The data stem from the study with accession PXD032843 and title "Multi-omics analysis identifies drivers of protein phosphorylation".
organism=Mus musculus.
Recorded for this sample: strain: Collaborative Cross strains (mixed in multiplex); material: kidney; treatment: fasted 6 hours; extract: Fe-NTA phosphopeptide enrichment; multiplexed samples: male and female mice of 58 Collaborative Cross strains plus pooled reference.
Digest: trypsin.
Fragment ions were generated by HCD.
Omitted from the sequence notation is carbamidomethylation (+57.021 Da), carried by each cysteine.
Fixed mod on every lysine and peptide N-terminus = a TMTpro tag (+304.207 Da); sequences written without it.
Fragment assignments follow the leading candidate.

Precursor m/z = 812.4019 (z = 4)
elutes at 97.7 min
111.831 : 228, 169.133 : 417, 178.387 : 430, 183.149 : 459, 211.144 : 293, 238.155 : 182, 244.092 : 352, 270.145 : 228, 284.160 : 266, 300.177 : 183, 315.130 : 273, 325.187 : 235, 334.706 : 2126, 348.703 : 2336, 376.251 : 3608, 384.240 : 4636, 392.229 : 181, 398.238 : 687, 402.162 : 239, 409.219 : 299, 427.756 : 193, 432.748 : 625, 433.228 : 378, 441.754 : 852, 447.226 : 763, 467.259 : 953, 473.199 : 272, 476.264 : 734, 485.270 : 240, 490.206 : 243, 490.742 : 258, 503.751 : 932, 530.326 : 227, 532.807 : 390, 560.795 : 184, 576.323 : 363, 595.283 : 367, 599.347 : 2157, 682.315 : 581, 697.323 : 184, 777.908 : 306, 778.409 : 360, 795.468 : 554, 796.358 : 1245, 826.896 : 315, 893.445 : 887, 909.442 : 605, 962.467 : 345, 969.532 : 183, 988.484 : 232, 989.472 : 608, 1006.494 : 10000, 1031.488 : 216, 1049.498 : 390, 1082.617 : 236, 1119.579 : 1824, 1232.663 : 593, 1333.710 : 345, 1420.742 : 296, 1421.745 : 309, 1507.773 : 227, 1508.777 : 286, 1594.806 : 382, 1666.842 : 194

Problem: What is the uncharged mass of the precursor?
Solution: With 1.00728 as the proton mass, (m/z − 1.00728) × 4 = 3245.578 Da.

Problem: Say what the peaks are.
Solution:
y3 409.219
y5 595.283
y6 682.315
y7 796.358
y8 909.442
y9 1006.494
y9^2 503.751
y10 1119.579
y11 1232.663
y12 1333.710
y13 1420.742
y14 1507.773
y15 1594.806
b1 376.251
b3 530.326
b4 697.323
b6 893.445
y9-18 988.484
y9-17 989.472
b4-98 599.347
b6-98 795.468
b7-18 962.467
b8-98 969.532
b8-18 1049.498
b9-98 1082.617
internal-LP-28 183.149
internal-LP 211.144
internal-DQ 244.092
internal-PVS 284.160
internal-ADQ 315.130
internal-PLN 325.187
internal-SADQ 402.162
y13 isotope 1421.745
y14 isotope 1508.777

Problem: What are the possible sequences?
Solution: APGS(+79.97)PVSSLSADQASSSTLLPLNSGEFSR, probability 99%

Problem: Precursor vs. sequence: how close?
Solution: The calculated m/z is 812.4017, so the error is +0.2 ppm.